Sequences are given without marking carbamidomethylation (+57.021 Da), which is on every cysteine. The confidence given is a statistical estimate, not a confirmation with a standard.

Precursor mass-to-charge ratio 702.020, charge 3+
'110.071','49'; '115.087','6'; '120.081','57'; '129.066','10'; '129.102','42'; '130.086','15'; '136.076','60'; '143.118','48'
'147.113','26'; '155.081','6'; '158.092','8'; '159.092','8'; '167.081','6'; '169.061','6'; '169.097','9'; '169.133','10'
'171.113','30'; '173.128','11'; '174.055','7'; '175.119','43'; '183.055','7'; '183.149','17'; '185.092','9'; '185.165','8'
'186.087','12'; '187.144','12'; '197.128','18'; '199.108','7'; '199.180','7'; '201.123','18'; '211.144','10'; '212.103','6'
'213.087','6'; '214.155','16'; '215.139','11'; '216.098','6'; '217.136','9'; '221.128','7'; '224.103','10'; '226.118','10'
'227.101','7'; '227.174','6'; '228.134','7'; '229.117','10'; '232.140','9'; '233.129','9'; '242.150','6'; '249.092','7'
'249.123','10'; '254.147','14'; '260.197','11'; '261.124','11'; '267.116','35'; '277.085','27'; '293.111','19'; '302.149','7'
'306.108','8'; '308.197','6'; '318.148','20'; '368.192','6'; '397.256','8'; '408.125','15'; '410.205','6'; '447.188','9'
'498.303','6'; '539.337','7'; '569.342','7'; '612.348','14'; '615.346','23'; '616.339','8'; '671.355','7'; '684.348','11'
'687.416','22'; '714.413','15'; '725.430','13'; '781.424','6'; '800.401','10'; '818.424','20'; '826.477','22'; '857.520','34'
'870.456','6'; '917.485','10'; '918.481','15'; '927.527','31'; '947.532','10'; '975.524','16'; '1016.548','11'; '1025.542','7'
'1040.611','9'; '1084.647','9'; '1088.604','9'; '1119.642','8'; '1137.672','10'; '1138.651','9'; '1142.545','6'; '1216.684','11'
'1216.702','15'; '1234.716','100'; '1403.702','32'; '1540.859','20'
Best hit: GIM[Oxidation]EMYEPPLTTINTHLK
Assignment confidence: 90%
Other contenders: GIMEM[Oxidation]YEPPLTTINTHLK, 5%
Too few site-determining ions to place the modification firmly.
Formula: C93H150N22O29S2 | Bonds covered: 14 of 17 | Neutral mass: 2103.038 Da | Residues whose order the peaks leave open: G1-I2, M5-E7
Annotated peaks, assuming the first: 147.11: y(1) +K; 260.20: y(2) +L; 397.26: y(3) +H; 498.30: y(4) +T; 612.35: y(5) +N; 725.43: y(6) +I; 826.48: y(7) +T; 927.53: y(8) +T; 1040.61: y(9) +L; 1137.67: y(10) +P; 569.34: y(10)++; 1234.72: y(11) +P; 171.11: b(2) +GI; 318.15: b(3) +M[Oxidation]; 447.19: b(4) +E; 129.10: y(1)-H2O; 130.09: y(1)-NH3; 1119.64: y(10)-H2O; 1216.70: y(11)-H2O; 254.15: b(3)-CH4SO; 143.12: a(2); 308.20: int PPL; 408.13: int M[Oxidation]EM; 110.07: immonium H; 136.08: immonium Y

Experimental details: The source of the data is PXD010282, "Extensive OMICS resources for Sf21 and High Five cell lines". Organisms in this study: Spodoptera frugiperda and Trichoplusia ni. Sample details: strain: Sf21; material: cells; extract: tryptic peptides, high pH reversed-phase prefractionated; method: MaxQuant Andromeda peak list, HCD FTMS. The protease used was trypsin. The software merged each recognised isotope cluster into one peak at charge 1.